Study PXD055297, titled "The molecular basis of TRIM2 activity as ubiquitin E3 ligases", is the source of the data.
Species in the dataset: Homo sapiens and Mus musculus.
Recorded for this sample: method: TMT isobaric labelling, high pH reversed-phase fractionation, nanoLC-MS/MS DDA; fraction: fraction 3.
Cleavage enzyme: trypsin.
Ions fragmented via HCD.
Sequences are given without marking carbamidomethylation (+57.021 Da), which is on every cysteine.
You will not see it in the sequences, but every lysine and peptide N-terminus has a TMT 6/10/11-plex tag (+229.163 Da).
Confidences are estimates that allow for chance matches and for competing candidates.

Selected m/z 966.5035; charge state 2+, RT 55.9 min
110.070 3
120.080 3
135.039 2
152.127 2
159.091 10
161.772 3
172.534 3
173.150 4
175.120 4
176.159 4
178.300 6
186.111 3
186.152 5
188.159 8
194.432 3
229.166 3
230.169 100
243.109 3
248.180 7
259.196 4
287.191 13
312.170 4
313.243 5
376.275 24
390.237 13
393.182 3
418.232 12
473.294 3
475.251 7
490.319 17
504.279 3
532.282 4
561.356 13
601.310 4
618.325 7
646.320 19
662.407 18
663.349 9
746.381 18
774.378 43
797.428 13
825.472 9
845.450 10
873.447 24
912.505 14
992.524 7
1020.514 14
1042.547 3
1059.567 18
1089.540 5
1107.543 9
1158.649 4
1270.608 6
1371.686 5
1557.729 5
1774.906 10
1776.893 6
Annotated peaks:
- 230.17: whole tag
- 774.38: b6
- 873.45: b7
- 376.28: y1
- 646.32: b5
- 1059.57: y7
- 662.41: y4
- 746.38: a6
- 490.32: y2
- 912.51: y6
- 1020.51: b8
- 561.36: y3
- 390.24: a2
- 287.19: b1
- 418.23: b2
- 845.45: a7
- 1107.54: b9
- 825.47: y5
- 992.52: a8
- 618.33: a5
- 475.25: b3
- 1270.61: b10
- 1089.54: b9-H2O
- 1158.65: y8
- 259.20: a1
- 532.28: b4
- 1042.55: y7-NH3
- 473.29: y2-NH3
- 243.11: internal-NQ
- 504.28: a4
- 120.08: imm(F)
ID: GMGGNQVFSYTANK, confident, 99%
Modifications: only the fixed ones; Elemental formula: C79[13C]8H136N20[15N]2O25S; Calculated mass: 1930.9977 Da; Share of listed intensity explained: 77%; Measured neutral mass: 1930.992 Da; Cleavage: one end was not made by the enzyme